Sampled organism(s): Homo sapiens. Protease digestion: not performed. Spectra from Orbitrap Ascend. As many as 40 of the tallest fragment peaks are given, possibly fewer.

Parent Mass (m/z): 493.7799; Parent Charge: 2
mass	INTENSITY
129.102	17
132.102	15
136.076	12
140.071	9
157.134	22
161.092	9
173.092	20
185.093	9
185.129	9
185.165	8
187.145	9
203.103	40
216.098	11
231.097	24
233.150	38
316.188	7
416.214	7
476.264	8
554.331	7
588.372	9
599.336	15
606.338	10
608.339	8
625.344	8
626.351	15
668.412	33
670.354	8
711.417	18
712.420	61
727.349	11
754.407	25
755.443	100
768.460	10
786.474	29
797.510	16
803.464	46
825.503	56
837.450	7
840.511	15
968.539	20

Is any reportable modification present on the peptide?
No, nothing to report.

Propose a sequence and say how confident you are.
AEKSPLQTI
Match confidence: 99%

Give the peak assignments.
132.102 -> y1, 173.092 -> a2, 233.150 -> y2, 416.214 -> b4, 608.339 -> b6-H2O, 626.351 -> b6, 754.407 -> b7, 768.460 -> y7-H2O, 786.474 -> y7, 837.450 -> b8-H2O

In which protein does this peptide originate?
WD repeat-containing protein 41 (WDR41, Q9HAD4), residues 16 to 24.

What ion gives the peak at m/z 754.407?
The identity of the m/z 754.407 peak is b7: the first 7 residues (AEKSPLQ), charge 1+.